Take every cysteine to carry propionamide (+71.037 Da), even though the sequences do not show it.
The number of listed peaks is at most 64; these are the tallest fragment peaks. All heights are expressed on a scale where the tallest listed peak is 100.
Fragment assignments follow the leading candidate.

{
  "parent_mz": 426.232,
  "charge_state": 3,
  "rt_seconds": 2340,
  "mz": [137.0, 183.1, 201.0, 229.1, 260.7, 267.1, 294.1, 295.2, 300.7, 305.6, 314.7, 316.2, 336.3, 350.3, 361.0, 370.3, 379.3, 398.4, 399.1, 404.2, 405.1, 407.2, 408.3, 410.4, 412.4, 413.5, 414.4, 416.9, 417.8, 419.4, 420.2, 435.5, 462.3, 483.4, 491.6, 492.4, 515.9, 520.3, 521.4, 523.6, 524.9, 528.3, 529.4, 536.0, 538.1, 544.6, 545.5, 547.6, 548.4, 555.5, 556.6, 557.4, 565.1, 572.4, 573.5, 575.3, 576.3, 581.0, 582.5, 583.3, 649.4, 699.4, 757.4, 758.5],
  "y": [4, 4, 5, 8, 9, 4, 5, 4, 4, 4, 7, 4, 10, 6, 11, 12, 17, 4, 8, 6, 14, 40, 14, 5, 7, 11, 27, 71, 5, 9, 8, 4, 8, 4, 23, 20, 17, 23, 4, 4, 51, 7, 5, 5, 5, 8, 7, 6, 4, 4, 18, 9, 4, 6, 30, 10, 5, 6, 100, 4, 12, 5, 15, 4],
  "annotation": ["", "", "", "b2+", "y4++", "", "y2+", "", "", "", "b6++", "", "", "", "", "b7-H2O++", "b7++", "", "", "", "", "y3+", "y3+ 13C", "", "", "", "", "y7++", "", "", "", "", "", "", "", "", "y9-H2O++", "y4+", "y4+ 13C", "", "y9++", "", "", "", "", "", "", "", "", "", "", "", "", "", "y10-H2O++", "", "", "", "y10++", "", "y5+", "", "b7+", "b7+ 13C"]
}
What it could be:
1) LDKSPSEIIM(ox)K, probability 0.99
Mods: oxidation on M10; Intensity explained: 56%; Source protein: Translation initiation factor IF-2 (infB, Q18BH4); Position in protein: 77-87

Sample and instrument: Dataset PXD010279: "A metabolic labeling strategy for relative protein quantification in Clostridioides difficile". The sample was obtained from Clostridioides difficile 630. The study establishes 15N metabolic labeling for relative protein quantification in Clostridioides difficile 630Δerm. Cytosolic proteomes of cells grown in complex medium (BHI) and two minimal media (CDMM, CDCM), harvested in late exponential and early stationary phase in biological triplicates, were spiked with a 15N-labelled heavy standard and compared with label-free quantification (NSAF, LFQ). Experimental condition: strain: 630Δerm; material: cells; extract: cytosolic protein fraction; medium: brain heart infusion (BHI) complex medium; time: late exponential phase; internal standard: 15N-labelled cells grown on 15N-CDCM. Protein cleavage by trypsin. Peptides were fragmented with CID and the spectra were recorded on LTQ Orbitrap Velos. Expect fragment mass errors of up to 0.5 m/z.